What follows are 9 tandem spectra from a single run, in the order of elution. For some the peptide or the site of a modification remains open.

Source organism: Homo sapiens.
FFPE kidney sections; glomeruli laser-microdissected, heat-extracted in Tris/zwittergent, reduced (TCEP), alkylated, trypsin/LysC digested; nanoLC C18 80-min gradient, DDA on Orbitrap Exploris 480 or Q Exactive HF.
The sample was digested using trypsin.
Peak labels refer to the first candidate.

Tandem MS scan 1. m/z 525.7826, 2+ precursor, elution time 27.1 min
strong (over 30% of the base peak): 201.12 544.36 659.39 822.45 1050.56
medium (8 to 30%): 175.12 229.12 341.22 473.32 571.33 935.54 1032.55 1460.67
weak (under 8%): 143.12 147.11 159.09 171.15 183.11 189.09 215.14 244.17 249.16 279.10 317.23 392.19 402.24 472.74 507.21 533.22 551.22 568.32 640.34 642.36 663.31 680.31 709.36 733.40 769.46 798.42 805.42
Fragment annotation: 175.12 -> y1, 317.23 -> y2, 473.32 -> y4, 544.36 -> y5, 659.39 -> y6, 822.45 -> y7, 935.54 -> y8, 229.12 -> b2, 392.19 -> b3, 507.21 -> b4, 642.36 -> y6-17, 805.42 -> y7-17, 201.12 -> a2, 1050.56 -> prec, 279.10 -> int. YD
Rank 1: DLYDAGVK[+14.0157]R
Estimated confidence: strong
Next best: -
Chemical formula: C46H75N13O15
Monoisotopic mass: 1049.5506 Da
Precursor mass error: +0.1 ppm
Measured neutral mass: 1049.551 Da

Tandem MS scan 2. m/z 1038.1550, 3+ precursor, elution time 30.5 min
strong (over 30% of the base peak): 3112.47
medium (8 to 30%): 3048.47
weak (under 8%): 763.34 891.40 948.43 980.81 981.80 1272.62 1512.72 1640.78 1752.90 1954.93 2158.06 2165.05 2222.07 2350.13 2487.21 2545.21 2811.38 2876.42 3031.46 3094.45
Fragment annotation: -
Rank 1: no confident match
Measured neutral mass: 3111.443 Da

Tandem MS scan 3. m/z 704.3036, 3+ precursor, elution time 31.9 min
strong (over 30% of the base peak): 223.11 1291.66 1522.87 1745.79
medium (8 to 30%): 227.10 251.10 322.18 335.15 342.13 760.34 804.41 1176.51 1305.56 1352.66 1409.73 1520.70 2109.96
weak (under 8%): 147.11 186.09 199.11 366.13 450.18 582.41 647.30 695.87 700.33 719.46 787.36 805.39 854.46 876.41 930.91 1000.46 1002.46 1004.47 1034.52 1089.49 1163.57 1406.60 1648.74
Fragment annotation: 335.15 -> y2, 450.18 -> y3, 700.33 -> y5, 787.36 -> y6, 1002.46 -> y9, 1089.49 -> y10, 1176.51 -> y11, 1305.56 -> y12, 1406.60 -> y13, 760.34 -> y14^2, 1648.74 -> y15, 1745.79 -> y16, 930.91 -> y17^2, 251.10 -> b2, 366.13 -> b3, 223.11 -> a2, 199.11 -> int. PE-28, 227.10 -> int. PE, 342.13 -> int. DPE
Rank 1: SYDPELTESSGSASHIDC[+57.0215]R
Estimated confidence: very strong
Next best: -
Chemical formula: C85H131N25O36S
Monoisotopic mass: 2109.8909 Da
Precursor mass error: -0.9 ppm
Measured neutral mass: 2109.889 Da

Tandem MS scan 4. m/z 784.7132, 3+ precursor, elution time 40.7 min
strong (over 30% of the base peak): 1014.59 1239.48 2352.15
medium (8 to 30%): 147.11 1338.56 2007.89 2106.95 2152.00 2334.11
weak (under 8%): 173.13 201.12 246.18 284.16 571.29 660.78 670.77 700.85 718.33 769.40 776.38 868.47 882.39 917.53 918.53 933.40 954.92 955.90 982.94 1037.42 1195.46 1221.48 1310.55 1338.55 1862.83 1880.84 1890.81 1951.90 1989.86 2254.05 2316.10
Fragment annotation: 147.11 -> y1, 246.18 -> y2, 173.13 -> y3^2, 917.53 -> y9, 1014.59 -> y10, 1880.84 -> y18, 1951.90 -> y19, 2152.00 -> y21, 201.12 -> b2, 1239.48 -> b12, 1338.55 -> b13, 954.92 -> b19^2, 2007.89 -> b20, 2106.95 -> b21, 1862.83 -> y18-18, 284.16 -> b3-18, 1221.48 -> b12-18, 660.78 -> b13-18^2, 1890.81 -> b19-18, 1989.86 -> b20-18, 1310.55 -> a13, 918.53 -> y9 iso1
Rank 1: VTTVASHTSDSDVPSGVTEVVVK and a calcium ion in place of two protons (+37.947 Da), position not fixed by the fragments
Estimated confidence: weak
Next best: -
Measured neutral mass: 2351.118 Da

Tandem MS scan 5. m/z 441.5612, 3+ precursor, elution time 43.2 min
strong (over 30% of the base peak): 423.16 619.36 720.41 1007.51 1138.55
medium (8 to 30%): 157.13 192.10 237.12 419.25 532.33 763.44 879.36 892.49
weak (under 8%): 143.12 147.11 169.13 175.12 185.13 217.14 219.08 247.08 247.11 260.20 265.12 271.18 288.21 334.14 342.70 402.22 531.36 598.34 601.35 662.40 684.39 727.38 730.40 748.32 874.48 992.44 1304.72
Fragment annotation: 147.11 -> y1, 260.20 -> y2, 531.36 -> y4, 662.40 -> y5, 763.44 -> y6, 892.49 -> y7, 1007.51 -> y8, 1138.55 -> y9, 185.13 -> b2, 874.48 -> y7-18, 157.13 -> a2
Rank 1: ALMDETMK[+14.0157]ELK
Estimated confidence: moderate
Next best: ALMDETMKE[+14.0157]LK (very weak)
Measured neutral mass: 1321.662 Da

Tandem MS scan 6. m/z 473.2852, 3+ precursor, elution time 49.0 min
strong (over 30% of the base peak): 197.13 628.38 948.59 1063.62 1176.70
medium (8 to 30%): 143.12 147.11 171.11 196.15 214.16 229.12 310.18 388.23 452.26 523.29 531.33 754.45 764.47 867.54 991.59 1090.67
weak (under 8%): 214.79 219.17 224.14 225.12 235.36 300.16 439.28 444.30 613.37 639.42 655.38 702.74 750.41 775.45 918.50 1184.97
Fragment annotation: 147.11 -> y1, 310.18 -> y2, 764.47 -> y6, 439.28 -> y7^2, 948.59 -> y8, 1063.62 -> y9, 1176.70 -> y10, 224.14 -> b2-18, 452.26 -> b4-18, 523.29 -> b5-18, 991.59 -> b9-18, 1090.67 -> b10-18, 214.16 -> a2, 229.12 -> int. ID, 300.16 -> int. IDA
Rank 1: QIIDAINK[+14.0157]VVYK
Estimated confidence: strong
Next best: -
Chemical formula: C66H112N16O18
Monoisotopic mass: 1416.8341 Da
Precursor mass error: -0.2 ppm
Measured neutral mass: 1416.834 Da

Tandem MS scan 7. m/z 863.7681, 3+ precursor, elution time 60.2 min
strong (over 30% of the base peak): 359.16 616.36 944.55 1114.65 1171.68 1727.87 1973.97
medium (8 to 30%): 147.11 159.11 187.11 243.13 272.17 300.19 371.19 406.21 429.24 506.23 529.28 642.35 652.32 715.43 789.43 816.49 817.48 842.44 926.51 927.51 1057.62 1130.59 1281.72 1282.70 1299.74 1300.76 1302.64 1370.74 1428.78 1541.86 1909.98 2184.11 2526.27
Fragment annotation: 272.17 -> y2, 529.28 -> y5, 789.43 -> y7, 1130.59 -> y10, 1302.64 -> y12, 1973.97 -> y18, 2184.11 -> y20, 406.21 -> b3, 616.36 -> b5, 1909.98 -> y18-64, 243.13 -> b4-18^2, 842.44 -> prec-64^3, 371.19 -> int. LAGE
Rank 1: KYNPIPSVQLM[+15.9949]GN[+0.9840]GFHFLAGEPR
Estimated confidence: moderate
Next best: KYNPIP[+15.9949]SVQLMGN[+0.9840]GFHFLAGEPR (very weak)
Measured neutral mass: 2588.282 Da

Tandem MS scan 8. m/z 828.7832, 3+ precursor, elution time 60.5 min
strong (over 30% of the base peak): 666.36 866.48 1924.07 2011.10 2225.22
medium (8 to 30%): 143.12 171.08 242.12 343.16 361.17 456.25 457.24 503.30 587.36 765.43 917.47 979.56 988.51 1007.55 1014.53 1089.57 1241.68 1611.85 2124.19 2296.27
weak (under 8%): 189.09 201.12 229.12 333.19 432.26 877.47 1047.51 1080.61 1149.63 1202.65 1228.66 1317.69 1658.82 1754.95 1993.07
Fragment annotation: 333.19 -> y3, 432.26 -> y4, 503.30 -> y5, 666.36 -> y6, 765.43 -> y7, 866.48 -> y8, 979.56 -> y9, 1080.61 -> y10, 1611.85 -> y15, 1924.07 -> y18, 2011.10 -> y19, 2124.19 -> y20, 2225.22 -> y21, 2296.27 -> y22, 189.09 -> b2, 361.17 -> b4, 1241.68 -> b13, 1993.07 -> y19-18, 171.08 -> b2-18, 242.12 -> b3-18, 343.16 -> b4-18, 456.25 -> b5-18, 201.12 -> int. IS
Rank 1: STATISGLK[+14.0157]PGVDYTITVYAVTGR
Estimated confidence: strong
Next best: -
Chemical formula: C111H182N28O36
Monoisotopic mass: 2483.3272 Da
Precursor mass error: +0.2 ppm
Measured neutral mass: 2483.328 Da

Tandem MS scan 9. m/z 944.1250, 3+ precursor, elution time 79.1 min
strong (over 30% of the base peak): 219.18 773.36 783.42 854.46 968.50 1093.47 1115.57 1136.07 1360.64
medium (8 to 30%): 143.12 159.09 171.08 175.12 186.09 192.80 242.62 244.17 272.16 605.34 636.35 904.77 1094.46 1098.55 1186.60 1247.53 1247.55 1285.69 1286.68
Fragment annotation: 175.12 -> y1, 636.35 -> y6, 783.42 -> y7, 854.46 -> y8, 968.50 -> y9, 1115.57 -> y10, 1285.69 -> y12, 272.16 -> b2, 1093.47 -> b9, 1247.53 -> b11, 773.36 -> b14^2, 1098.55 -> y10-17, 244.17 -> a2, 186.09 -> int. NA
Rank 1: [+57.0215]-TLGEYHGYDPGINAGIFNAFATAAFR
Estimated confidence: very weak
Next best: TLGEYH[+57.0215]GYDPGINAGIFNAFATAAFR (very weak)
Measured neutral mass: 2829.353 Da